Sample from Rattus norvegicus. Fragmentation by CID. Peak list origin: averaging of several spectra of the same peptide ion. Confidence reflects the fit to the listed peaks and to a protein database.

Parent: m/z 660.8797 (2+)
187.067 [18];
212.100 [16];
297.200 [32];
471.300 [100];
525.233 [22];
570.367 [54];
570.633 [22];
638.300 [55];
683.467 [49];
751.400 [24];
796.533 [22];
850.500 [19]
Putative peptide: Q(-17.03)IGENLIVPGGIK
ID confidence: 0.90
Next best: n/a
Molecular formula: C60H101N15O18; Calculated monoisotopic mass: 1319.7449 Da; Matched intensity: 80%; Species: Rattus norvegicus; Order not shown by the fragments: Q1-N5, P9-K13
Peak labels:
471.300	y5
525.233	b5
570.367	y6
638.300	b6
683.467	y7
751.400	b7
796.533	y8
850.500	b8